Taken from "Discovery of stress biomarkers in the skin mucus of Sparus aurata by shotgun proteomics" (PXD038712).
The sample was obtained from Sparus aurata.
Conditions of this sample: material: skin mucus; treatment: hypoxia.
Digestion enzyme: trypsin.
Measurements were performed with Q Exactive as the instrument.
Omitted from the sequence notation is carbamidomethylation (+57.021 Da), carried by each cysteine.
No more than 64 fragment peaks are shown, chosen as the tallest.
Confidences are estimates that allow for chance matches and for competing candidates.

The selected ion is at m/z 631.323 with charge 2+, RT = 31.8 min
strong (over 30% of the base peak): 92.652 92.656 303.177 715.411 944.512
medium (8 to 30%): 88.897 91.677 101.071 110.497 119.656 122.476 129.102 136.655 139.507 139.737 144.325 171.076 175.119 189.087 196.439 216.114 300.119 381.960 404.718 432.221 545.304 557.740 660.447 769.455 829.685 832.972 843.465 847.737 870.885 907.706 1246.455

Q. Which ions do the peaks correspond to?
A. y1 +R 175.12, y2 +Q 303.18, y3 +E 432.22, y4 +I 545.30, y6 +GL 715.41, y7 +Q 843.47, y8 +T 944.51, b2 +ST 189.09, b2-H2O 171.08, b3-H2O 300.12, immonium Q 101.07

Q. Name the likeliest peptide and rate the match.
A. STETQGLIEQR, probability 99%